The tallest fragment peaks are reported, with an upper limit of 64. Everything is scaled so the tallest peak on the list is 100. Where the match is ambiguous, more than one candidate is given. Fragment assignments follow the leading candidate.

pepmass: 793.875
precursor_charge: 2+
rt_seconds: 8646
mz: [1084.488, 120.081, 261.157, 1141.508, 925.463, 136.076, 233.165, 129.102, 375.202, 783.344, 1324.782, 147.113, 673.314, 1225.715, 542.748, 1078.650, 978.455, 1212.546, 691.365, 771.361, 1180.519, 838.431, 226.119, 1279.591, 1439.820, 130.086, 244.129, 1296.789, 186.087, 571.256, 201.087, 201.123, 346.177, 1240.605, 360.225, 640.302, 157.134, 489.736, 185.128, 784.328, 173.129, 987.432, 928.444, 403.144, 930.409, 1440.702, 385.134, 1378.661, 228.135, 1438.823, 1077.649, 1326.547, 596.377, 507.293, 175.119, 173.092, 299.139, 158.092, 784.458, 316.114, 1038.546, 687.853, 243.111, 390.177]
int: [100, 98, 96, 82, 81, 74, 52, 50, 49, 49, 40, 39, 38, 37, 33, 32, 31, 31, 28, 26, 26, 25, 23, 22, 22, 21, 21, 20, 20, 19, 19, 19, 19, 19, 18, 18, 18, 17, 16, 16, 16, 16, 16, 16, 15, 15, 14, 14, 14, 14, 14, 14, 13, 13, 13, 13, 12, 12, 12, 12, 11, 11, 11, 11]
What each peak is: y1 at 147.113, y7 at 783.344, y8 at 930.409, y9 at 987.432, y10 at 1084.488, y10^2 at 542.748, y11 at 1141.508, y11^2 at 571.256, y12 at 1212.546, b2 at 261.157, b3 at 375.202, y1-H2O at 129.102, y1-NH3 at 130.086, b7-NH3 at 640.302, a2 at 233.165, internal NA-CO at 158.092, internal NA at 186.087, internal AGP at 226.119, internal LN at 228.135, immonium F at 120.081
Peptide matches: {"FLNAGPGFGGSC(+57.02)FQK": "99%"}
Modified residues: carbamidomethylation on C12
Calculated monoisotopic mass: 1585.7347 Da
Share of listed intensity explained: 47%
Cleavages seen: 8 of 14
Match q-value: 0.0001
Stretches of unproven order: F1-L2, G9-Q14

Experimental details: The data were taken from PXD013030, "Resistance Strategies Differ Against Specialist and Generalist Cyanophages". Experimental condition: organism: Synechococcus; treatment: cyanophage infection. Digested with trypsin. Spectra from Q Exactive, fragmentation method HCD.